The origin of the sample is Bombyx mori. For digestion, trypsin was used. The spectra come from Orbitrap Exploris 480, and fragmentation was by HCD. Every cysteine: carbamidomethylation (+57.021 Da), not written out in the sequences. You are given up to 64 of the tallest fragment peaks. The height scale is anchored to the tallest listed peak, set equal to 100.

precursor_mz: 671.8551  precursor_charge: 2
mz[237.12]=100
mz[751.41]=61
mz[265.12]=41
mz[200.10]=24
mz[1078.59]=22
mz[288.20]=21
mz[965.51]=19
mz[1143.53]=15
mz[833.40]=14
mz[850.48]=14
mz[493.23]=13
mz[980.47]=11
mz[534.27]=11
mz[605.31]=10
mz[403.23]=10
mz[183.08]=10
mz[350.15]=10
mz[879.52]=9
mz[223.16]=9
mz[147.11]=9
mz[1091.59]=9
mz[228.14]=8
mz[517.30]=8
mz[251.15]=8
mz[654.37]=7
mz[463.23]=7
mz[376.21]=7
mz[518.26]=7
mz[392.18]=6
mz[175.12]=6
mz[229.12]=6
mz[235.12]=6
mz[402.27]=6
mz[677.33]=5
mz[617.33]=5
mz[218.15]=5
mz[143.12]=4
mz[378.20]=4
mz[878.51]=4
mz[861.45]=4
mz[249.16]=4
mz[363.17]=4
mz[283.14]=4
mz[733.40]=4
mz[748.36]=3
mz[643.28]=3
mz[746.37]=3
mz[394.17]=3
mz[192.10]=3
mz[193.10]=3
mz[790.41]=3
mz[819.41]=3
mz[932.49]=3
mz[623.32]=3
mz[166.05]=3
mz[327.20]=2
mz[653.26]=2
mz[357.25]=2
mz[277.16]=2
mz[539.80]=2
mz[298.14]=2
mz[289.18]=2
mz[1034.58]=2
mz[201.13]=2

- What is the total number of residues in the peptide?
  Peptide length = 12 residues.

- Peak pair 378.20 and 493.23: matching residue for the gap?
  Observed 115.03, residue mass 115.03, matched to aspartate (D).

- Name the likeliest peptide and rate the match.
  TYLDVPHDLAAK
Estimated confidence: high
Next best: none

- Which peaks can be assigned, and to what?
  * 147.11 = y1
* 201.13 = y2-NH3
* 218.15 = y2
* 229.12 = internal-LD
* 235.12 = internal-PH
* 237.12 = a2
* 249.16 = internal-YL-CO
* 265.12 = b2
* 277.16 = internal-YL
* 350.15 = internal-PHD
* 376.21 = y7 2+
* 378.20 = b3
* 392.18 = internal-YLD
* 402.27 = y4
* 463.23 = internal-PHDL
* 493.23 = b4
* 517.30 = y5
* 534.27 = internal-PHDLA
* 539.80 = y10 2+
* 605.31 = internal-PHDLAA
* 733.40 = y7-H2O
* 751.41 = y7
* 850.48 = y8
* 965.51 = y9
* 1078.59 = y10

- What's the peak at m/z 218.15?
  The ion at m/z 218.15 is y2, corresponding to the last 2 residues (AK), charge 1+.

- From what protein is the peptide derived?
  Menorin-like domain-containing protein (A0A8R1WPG5), residues 261 to 272 (other genes whose proteins hold it: 1).

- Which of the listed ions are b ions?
  b2, b3 and b4.

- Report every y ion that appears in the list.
  y1, y2, y4, y5, y7, y8, y9 and y10.